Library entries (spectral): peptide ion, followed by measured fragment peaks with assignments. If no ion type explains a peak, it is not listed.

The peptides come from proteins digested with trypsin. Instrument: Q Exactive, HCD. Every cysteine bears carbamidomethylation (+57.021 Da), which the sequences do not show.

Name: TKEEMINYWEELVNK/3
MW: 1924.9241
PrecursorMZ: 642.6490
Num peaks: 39
136.075 825 imm. Y
147.112 138 y_1
159.091 999 imm. W
215.139 65 int EL-28
228.134 94 int IN
230.149 139 b_2
231.097 73 int EE-28
241.081 75 int EE-18
243.133 96 int EL
243.145 61 y_2-18
244.128 197 y_2-17
250.118 180 int NY-28
259.092 317 int EE
261.155 809 y_2
278.113 74 int NY
316.129 134 int WE
322.154 93 int YW-28
341.181 66 b_3-18
350.149 79 int YW
354.165 108 int EEL-18
359.191 84 b_3
360.223 341 y_3
372.122 61 int EEM-18
372.175 206 int EEL
390.132 143 int EEM
445.171 144 int WEE
450.725 61 y_7-17^2
473.307 277 y_4
488.235 93 b_4
584.340 77 y_5-18
601.261 87 b_5-18
602.350 357 y_5
619.274 259 b_5
713.381 146 y_6-18
731.391 720 y_6
846.401 215 b_7
917.471 375 y_7
1009.464 170 b_8
1080.536 78 y_8
Assignment confidence: 0.99

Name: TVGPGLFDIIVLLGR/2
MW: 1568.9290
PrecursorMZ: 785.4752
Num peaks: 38
120.081 43 imm. F
127.086 113 int GP-28
155.081 246 int GP
173.128 535 a_2
175.119 68 y_1
201.123 151 b_2
212.103 331 int GPG
215.113 23 y_2-17
232.140 170 y_2
240.134 22 b_3-18
258.144 53 b_3
268.165 130 int PGL
325.186 145 int GPGL
326.243 24 int IIV
328.197 25 y_3-17
345.224 132 y_3
376.185 33 int LFD
394.208 64 b_5-18
415.233 37 int PGLF
458.308 194 y_4
489.270 30 int LFDI
507.292 73 b_6-18
530.260 101 int PGLFD
557.376 245 y_5
643.343 24 int PGLFDI
656.901 168 y_12^2
670.459 381 y_6
672.371 27 b_7
676.407 34 y_13-18^2
685.412 75 y_13^2
776.464 31 p-18^2
783.543 373 y_7
898.570 566 y_8
1045.638 999 y_9
1158.723 145 y_10
1215.744 234 y_11
1312.797 121 y_12
1369.818 329 y_13
Assignment confidence: 0.99

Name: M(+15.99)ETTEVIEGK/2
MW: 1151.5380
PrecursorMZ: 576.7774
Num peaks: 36
84.045 228 imm. E-18
84.081 375 imm. K-17
86.097 408 imm. L/I
101.108 75 imm. K
102.055 207 imm. E
120.048 60 a_1
129.102 747 y_1-18
130.086 231 y_1-17
147.113 387 y_1
185.092 410 int TT-18
186.124 196 y_2-18
187.108 57 y_2-17
203.103 64 int TT
204.134 999 y_2
213.087 243 b_2-64
229.118 53 int EV
231.097 122 int ET
249.090 552 a_2
259.075 315 b_2-18
277.085 472 b_2
314.134 179 b_3-64
315.166 419 y_3-18
330.166 115 int TEV
332.145 120 int ETT
333.176 490 y_3
378.133 122 b_3
431.213 131 int TTEV
446.261 493 y_4
544.773 170 p-64^2
545.331 205 y_5
643.292 52 b_6-64
674.373 178 y_6
775.419 268 y_7
858.455 49 y_8-18
876.466 390 y_8
1005.508 87 y_9
Assignment confidence: 0.99